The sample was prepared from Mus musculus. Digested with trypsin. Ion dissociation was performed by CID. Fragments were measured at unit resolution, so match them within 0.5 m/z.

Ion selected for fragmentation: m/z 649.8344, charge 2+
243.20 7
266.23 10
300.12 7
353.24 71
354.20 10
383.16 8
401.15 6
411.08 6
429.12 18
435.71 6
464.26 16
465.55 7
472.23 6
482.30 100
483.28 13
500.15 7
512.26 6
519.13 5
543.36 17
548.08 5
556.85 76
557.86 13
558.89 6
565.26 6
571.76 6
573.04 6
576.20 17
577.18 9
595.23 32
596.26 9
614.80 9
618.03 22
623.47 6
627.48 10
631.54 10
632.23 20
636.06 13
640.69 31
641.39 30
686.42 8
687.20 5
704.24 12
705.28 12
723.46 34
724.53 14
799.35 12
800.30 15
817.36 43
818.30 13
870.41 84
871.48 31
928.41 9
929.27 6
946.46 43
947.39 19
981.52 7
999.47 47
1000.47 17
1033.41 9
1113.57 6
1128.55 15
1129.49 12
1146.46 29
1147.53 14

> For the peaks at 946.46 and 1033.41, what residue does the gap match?
Subtraction gives 86.95, which matches the residue mass of serine (S) (87.03).

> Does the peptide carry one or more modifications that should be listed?
Yes, the following: oxidation on M5 and a heavy SILAC label on K11.

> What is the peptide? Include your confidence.
ADLEM[Oxidation]QIESLK[Label:13C(6)] [99%]

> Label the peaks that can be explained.
266.23 is y2 +LK[Label:13C(6)] | 353.24 is y3 +S | 482.30 is y4 +E | 595.23 is y5 +I | 723.46 is y6 +Q | 870.41 is y7 +M[Oxidation] | 435.71 is y7++ | 999.47 is y8 +E | 500.15 is y8++ | 556.85 is y9++ +L | 614.80 is y10++ +D | 300.12 is b3 +ADL | 429.12 is b4 +E | 576.20 is b5 +M[Oxidation] | 704.24 is b6 +Q | 817.36 is b7 +I | 946.46 is b8 +E | 1033.41 is b9 +S | 1146.46 is b10 +L | 464.26 is y4-H2O | 981.52 is y8-H2O | 411.08 is b4-H2O | 799.35 is b7-H2O | 800.30 is b7-NH3 | 928.41 is b8-H2O | 1128.55 is b10-H2O | 401.15 is a4 | 640.69 is p-H2O++ | 354.20 is y3 isotope | 483.28 is y4 isotope | 596.26 is y5 isotope | 724.53 is y6 isotope | 818.30 is b7 isotope | 871.48 is y7 isotope | 947.39 is b8 isotope | 1000.47 is y8 isotope | 1147.53 is b10 isotope

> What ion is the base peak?
The ion y4 accounts for m/z 482.30: the last 4 residues (ESLK), charge 1+.